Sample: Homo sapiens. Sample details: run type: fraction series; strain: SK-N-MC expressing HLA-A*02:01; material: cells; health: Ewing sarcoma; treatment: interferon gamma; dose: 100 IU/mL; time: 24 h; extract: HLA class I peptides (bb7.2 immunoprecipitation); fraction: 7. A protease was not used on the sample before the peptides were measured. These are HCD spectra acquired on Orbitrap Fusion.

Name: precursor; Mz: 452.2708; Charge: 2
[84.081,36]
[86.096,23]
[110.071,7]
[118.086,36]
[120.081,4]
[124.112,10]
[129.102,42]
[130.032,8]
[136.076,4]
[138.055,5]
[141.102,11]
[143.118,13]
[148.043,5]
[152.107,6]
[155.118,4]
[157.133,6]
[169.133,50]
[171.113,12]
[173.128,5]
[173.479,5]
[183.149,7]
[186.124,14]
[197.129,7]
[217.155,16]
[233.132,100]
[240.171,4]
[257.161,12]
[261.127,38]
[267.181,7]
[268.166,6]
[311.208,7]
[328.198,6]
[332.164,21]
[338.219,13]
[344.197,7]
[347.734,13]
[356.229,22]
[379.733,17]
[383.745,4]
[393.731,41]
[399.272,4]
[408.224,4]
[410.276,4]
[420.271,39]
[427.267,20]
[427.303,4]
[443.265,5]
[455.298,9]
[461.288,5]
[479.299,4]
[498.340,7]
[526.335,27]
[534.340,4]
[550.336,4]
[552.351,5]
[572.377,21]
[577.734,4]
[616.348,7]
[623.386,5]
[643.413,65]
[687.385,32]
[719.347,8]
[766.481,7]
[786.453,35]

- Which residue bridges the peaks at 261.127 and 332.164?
  For a gap of 71.037, the match is alanine (A), with residue mass 71.037.

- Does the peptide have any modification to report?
  Yes, modified as follows: oxidation on M1.

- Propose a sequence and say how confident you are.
  M[+15.9949]IAGKVAVV
Est. probability: 0.99

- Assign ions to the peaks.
  84.081 immonium K-NH3
86.096 immonium L/I
118.086 y1
143.118 internal VA-CO
171.113 internal VA
186.124 internal GK
197.129 b2-CH4SO
217.155 y2
233.132 a2
257.161 internal AGK
261.127 b2
268.166 b3-CH4SO
332.164 b3
344.197 b7 2+
356.229 internal AGKV
393.731 b8 2+
420.271 p-CH4SO 2+
443.265 p-H2O 2+
552.351 b6-CH4SO
572.377 y6
616.348 b6
623.386 b7-CH4SO
643.413 y7
687.385 b7
786.453 b8

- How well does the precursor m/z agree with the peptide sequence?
  Using the theoretical m/z of 452.2702, one obtains an error of +1.2 ppm.